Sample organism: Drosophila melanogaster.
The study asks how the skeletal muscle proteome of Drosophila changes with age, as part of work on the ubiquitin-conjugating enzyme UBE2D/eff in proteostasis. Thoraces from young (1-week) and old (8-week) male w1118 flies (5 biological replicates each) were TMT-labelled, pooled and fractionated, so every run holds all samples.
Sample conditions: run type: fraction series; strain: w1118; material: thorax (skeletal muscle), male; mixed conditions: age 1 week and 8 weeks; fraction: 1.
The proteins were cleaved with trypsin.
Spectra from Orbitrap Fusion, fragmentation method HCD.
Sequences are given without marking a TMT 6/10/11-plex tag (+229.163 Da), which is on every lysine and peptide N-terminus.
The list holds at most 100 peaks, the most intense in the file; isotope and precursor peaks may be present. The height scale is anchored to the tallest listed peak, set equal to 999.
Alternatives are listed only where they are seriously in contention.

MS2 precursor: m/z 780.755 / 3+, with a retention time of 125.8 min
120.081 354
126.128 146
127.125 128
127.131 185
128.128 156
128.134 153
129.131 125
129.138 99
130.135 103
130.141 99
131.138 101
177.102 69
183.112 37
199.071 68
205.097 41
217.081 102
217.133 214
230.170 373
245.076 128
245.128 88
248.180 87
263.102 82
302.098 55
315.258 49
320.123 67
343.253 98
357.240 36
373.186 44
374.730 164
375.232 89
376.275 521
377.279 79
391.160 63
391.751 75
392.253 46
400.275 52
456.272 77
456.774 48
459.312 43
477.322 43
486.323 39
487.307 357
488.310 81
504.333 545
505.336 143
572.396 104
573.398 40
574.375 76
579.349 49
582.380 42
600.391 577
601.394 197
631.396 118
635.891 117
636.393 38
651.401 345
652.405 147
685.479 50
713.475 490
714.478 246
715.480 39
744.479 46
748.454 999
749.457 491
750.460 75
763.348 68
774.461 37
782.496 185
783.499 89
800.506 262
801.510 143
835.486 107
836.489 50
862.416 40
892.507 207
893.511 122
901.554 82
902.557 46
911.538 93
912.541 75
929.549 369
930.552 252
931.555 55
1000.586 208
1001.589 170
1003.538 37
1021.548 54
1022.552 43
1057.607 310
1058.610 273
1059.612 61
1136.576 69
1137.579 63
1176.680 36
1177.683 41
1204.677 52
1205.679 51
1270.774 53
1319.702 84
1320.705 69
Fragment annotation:
| m/z | ion |
|---|---|
| 120.081 | F immonium |
| 126.128 | reporter ion |
| 127.125 | reporter ion |
| 127.131 | reporter ion |
| 128.128 | reporter ion |
| 128.134 | reporter ion |
| 129.131 | reporter ion |
| 129.138 | reporter ion |
| 130.135 | reporter ion |
| 130.141 | reporter ion |
| 131.138 | reporter ion |
| 177.102 | internal-GF-CO |
| 199.071 | internal-SE-H2O |
| 205.097 | internal-GF |
| 217.081 | internal-SE |
| 217.133 | internal-PF-CO |
| 230.170 | tag ion |
| 245.076 | internal-DE |
| 245.128 | internal-PF |
| 263.102 | internal-FD |
| 302.098 | internal-DEG |
| 315.258 | a1 |
| 320.123 | internal-GFD |
| 343.253 | b1 |
| 373.186 | internal-PFQ |
| 374.730 | y4 2+ |
| 375.232 | y4 2+ iso1 |
| 376.275 | y1 |
| 377.279 | y1 iso1 |
| 391.160 | internal-AGFD |
| 400.275 | b2 |
| 459.312 | a3 |
| 486.323 | y2-H2O |
| 487.307 | b3 |
| 488.310 | b3 iso1 |
| 504.333 | y2 |
| 505.336 | y2 iso1 |
| 572.396 | a4 |
| 573.398 | a4 iso1 |
| 582.380 | b4-H2O |
| 600.391 | b4 |
| 601.394 | b4 iso1 |
| 651.401 | y3 |
| 652.405 | y3 iso1 |
| 685.479 | a5 |
| 713.475 | b5 |
| 714.478 | b5 iso1 |
| 715.480 | b5 iso2 |
| 748.454 | y4 |
| 749.457 | y4 iso1 |
| 750.460 | y4 iso2 |
| 782.496 | b6-H2O |
| 783.499 | b6-H2O iso1 |
| 800.506 | b6 |
| 801.510 | b6 iso1 |
| 835.486 | y5 |
| 836.489 | y5 iso1 |
| 862.416 | y14-NH3 2+ |
| 892.507 | y6 |
| 893.511 | y6 iso1 |
| 901.554 | a7 |
| 902.557 | a7 iso1 |
| 911.538 | b7-H2O |
| 912.541 | b7-H2O iso1 |
| 929.549 | b7 |
| 930.552 | b7 iso1 |
| 931.555 | b7 iso2 |
| 1000.586 | b8 |
| 1001.589 | b8 iso1 |
| 1003.538 | y7-H2O |
| 1021.548 | y7 |
| 1022.552 | y7 iso1 |
| 1057.607 | b9 |
| 1058.610 | b9 iso1 |
| 1059.612 | b9 iso2 |
| 1136.576 | y8 |
| 1137.579 | y8 iso1 |
| 1176.680 | a10 |
| 1177.683 | a10 iso1 |
| 1204.677 | b10 |
| 1205.679 | b10 iso1 |
| 1319.702 | b11 |
| 1320.705 | b11 iso1 |
Leading candidate: IGSLLSEAGFDEGSPFQK
Certainty: very high
Theoretical neutral mass: 2339.2415 Da; Explained intensity: 92%; Bonds covered: 17 of 17; Precursor neutral mass: 2339.243 Da